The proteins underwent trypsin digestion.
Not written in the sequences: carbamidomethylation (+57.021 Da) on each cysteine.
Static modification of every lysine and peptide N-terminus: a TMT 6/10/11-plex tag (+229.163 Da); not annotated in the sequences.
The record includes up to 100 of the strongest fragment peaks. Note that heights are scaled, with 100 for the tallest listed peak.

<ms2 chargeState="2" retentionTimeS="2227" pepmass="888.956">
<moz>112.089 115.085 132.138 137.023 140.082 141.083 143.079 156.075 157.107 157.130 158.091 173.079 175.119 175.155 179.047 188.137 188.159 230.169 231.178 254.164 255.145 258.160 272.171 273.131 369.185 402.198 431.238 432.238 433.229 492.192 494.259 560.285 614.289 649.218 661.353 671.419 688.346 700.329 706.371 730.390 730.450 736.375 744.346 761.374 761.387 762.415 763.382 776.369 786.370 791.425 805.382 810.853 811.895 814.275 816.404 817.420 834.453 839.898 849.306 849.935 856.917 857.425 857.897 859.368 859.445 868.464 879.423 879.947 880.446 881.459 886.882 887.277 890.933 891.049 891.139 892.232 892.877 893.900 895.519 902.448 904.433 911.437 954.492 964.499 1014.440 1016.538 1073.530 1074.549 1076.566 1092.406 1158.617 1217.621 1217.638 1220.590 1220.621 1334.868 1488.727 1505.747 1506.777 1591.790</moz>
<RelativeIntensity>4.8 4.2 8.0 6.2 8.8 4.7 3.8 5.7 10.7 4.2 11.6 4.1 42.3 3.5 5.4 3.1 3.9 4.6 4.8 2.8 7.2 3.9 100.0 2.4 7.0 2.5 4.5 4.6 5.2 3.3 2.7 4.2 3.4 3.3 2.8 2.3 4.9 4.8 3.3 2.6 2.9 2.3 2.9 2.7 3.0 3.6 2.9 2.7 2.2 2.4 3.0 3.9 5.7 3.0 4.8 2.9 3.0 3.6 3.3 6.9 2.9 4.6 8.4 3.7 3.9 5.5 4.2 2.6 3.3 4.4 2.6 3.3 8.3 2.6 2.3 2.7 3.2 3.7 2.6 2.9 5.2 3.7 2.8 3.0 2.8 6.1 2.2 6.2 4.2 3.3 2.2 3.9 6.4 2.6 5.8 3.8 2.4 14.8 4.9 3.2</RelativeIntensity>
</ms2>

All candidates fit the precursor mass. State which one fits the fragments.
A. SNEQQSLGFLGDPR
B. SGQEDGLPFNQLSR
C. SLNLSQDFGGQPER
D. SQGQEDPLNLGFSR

The answer is A, SNEQQSLGFLGDPR. Count of matched b and y ions: 12 for A, 2 for B, 1 for C and 1 for D.

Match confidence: 99%
Peak annotations: 157.107 = y1-H2O, 158.091 = y1-NH3, 175.119 = y1, 230.169 = intact tag, 255.145 = y2-NH3, 272.171 = y2, 369.185 = y3-H2O, 431.238 = b2, 560.285 = b3, 688.346 = b4, 761.387 = y7, 816.404 = b5, 879.947 = prec-H2O++, 880.446 = prec-NH3++, 1016.538 = b7, 1073.530 = b8, 1217.621 = y11, 1220.621 = b9, 1488.727 = b12-NH3, 1505.747 = b12